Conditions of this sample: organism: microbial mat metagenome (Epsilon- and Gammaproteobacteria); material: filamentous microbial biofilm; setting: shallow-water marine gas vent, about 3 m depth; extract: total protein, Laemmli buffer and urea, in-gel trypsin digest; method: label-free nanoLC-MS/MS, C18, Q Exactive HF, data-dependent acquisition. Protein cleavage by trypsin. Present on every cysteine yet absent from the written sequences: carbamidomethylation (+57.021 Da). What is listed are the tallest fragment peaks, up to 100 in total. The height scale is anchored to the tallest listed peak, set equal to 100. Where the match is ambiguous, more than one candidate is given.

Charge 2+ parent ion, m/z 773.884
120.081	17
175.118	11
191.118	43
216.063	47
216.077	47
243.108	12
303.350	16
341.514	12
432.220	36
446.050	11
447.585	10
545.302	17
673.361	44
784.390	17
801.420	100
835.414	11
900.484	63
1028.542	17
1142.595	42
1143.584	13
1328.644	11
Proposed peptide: AFGENQVQQLQT(fo)R (85%)
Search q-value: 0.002 | Residues whose order the peaks leave open: A1-F2, G3-E4, Q11-T12
What each peak is:
  801.42 y6
  900.48 y7
  673.36 y5
  191.12 a2
  1142.60 y9
  432.22 y3
  545.30 y4
  1028.54 y8
  120.08 Imm-F
  784.39 y6-NH3
  243.11 internal NQ
  1328.64 y11
  175.12 y1